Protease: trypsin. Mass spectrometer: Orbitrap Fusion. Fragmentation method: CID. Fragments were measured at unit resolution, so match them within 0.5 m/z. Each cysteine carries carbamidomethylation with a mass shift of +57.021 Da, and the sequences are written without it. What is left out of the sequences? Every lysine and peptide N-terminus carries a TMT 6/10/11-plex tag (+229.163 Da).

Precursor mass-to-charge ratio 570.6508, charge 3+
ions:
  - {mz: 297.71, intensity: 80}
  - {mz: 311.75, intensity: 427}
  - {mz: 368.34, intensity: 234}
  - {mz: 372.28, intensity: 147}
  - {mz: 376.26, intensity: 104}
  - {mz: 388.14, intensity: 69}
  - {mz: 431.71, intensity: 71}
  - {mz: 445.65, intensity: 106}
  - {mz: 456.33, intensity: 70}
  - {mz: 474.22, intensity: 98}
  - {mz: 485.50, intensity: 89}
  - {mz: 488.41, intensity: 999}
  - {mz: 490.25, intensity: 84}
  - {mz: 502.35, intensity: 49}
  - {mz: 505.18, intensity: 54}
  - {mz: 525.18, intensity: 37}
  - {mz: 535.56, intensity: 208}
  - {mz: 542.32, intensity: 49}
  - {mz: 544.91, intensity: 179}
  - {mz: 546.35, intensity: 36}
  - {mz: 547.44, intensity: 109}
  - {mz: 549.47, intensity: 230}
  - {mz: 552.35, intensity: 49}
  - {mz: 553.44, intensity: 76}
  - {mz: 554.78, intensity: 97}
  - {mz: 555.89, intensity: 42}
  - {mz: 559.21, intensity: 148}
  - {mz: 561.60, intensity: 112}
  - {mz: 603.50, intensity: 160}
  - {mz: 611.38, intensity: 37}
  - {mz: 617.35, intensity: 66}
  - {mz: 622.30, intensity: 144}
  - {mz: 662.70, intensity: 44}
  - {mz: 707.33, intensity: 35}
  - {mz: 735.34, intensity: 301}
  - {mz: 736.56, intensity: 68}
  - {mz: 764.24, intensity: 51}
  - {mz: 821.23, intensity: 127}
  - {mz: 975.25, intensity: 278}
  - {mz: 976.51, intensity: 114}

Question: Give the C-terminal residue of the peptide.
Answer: R (arginine).

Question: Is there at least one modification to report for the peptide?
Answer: Yes, record oxidation on M9.

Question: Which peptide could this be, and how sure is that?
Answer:
1. SAPHLPGLM(ox)CLLR (confident, 98%)

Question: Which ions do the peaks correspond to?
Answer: 311.75 (b4++), 368.34 (b5++), 388.14 (b2), 445.65 (b7++), 488.41 (y8++), 544.91 (y9++), 622.30 (b4), 707.33 (a5), 735.34 (b5), 821.23 (y6), 975.25 (y8)